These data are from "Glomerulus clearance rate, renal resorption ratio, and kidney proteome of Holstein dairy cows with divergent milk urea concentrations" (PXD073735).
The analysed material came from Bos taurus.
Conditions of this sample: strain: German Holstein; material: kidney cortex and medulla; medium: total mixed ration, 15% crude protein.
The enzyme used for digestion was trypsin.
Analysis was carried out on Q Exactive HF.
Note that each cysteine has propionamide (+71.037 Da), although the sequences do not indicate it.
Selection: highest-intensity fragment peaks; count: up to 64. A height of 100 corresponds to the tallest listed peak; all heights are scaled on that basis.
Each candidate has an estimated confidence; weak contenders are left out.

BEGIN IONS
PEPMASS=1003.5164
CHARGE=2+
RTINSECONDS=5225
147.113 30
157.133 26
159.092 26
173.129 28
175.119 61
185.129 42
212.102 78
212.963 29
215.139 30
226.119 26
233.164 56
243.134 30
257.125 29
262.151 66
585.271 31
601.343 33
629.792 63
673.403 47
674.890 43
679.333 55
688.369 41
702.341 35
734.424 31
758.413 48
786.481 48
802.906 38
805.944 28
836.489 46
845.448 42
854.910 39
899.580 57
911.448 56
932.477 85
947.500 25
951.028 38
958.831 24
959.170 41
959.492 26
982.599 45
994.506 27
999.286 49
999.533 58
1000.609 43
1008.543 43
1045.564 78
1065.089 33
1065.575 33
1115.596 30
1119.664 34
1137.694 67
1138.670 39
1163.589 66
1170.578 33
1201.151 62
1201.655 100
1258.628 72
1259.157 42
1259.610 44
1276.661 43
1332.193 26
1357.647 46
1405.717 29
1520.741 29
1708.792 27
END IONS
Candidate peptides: {"AILGMDELSEEDKLTVSR": "90%"}
Modifications: none; Formula: C84H144N22O32S; Mass error: +7.2 ppm; Intensity explained: 17%; Bonds covered: 7 of 17; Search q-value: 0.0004; Observed mass: 2005.018 Da; Order not shown by the fragments: A1-I2, G4-M5, E7-L8, S9-V16
Peak labels: a2 = 157.133, y1 = 175.119, b2 = 185.129, y2 = 262.151, y15 2+ = 854.910, y16 2+ = 911.448, p-H2O 2+ = 994.506, y10 = 1163.589, y12 = 1405.717, y13 = 1520.741, y15 = 1708.792